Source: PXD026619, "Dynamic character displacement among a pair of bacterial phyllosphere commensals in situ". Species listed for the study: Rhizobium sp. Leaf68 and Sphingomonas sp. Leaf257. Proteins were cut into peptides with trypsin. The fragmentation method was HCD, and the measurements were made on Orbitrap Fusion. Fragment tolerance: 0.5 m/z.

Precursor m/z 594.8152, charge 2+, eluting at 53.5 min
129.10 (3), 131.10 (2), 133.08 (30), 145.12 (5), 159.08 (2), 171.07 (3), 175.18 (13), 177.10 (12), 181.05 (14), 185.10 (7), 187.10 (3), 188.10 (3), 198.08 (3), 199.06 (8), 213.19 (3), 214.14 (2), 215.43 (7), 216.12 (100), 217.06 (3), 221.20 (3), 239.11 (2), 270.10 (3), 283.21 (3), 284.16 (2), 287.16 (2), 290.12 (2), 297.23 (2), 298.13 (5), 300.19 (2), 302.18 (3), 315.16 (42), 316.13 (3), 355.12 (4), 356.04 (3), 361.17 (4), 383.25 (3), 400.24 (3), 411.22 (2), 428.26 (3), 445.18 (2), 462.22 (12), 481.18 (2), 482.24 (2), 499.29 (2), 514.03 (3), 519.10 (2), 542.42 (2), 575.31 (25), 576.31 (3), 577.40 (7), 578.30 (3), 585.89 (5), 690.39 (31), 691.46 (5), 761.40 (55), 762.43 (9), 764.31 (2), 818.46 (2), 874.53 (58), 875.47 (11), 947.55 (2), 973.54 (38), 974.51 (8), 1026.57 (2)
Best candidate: SQVLADLTADR
Posterior probability: 99%
Next best: none
Modified residues: none | Monoisotopic mass: 1187.6146 Da | Precursor mass error: +1.0 ppm | Cleavages seen: 9 of 10 | Observed mass: 1187.616 Da | Residues the ladder does not order: S1-Q2
Annotated peaks: y1 = 175.18, b2-H2O = 198.08, b2-NH3 = 199.06, b2 = 216.12, a3 = 287.16, y2 = 290.12, b3-H2O = 297.23, b3-NH3 = 298.13, b3 = 315.16, y3 = 361.17, a4 = 400.24, b4-NH3 = 411.22, b4 = 428.26, y4-NH3 = 445.18, y4 = 462.22, b5-NH3 = 482.24, b5 = 499.29, y5 = 575.31, y5 isotope = 576.31, precursor-H2O^2 = 585.89, y6 = 690.39, y6 isotope = 691.46, y7 = 761.40, y7 isotope = 762.43, y8 = 874.53, y8 isotope = 875.47, y9 = 973.54, y9 isotope = 974.51